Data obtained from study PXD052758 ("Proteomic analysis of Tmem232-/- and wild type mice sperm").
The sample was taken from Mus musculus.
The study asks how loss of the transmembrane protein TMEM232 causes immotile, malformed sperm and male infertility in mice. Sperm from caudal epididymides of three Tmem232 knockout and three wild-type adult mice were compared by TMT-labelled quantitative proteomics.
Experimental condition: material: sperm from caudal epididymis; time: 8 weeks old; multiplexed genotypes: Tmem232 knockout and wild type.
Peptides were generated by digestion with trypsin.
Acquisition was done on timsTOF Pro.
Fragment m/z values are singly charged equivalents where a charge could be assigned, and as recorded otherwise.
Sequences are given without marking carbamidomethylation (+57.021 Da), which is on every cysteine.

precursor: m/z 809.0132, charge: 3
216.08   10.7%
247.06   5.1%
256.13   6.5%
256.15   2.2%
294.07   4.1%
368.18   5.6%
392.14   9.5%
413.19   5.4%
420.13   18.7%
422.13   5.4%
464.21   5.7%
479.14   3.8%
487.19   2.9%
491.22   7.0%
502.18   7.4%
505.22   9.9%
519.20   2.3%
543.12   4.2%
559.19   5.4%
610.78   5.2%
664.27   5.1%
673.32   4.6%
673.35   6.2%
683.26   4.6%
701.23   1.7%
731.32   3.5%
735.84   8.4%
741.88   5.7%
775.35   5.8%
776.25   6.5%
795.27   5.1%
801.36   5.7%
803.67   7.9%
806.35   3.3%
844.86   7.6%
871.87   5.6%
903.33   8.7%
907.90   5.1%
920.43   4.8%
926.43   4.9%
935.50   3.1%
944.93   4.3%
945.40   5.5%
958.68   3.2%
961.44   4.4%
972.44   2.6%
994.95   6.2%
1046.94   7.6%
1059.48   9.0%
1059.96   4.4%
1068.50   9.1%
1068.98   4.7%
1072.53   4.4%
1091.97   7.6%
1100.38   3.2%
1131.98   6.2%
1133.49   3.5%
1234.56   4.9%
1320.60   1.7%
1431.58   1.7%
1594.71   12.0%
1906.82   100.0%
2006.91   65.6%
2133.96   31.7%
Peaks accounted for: 673.32 is y6, 801.36 is y7, 1906.82 is y18, 2133.96 is y20, 420.13 is b3, 519.20 is b4, 945.40 is b17^2+, 920.43 is y8-H2O, 944.93 is y18-H2O^2+, 994.95 is y19-NH3^2+, 502.18 is b4-NH3, 559.19 is b5-NH3, 392.14 is a3, 413.19 is internal-FHQ
Ranking: {"CMQVGGNSNASSFFHQHGCATK": 0.90}
Calculated monoisotopic mass: 2424.0158 Da
Precursor error: +0.8 ppm
Intensity explained: 39%
Backbone bonds with an ion: 6 of 21
Residues the ladder does not order: C1-M2, G5-H15, G18-K22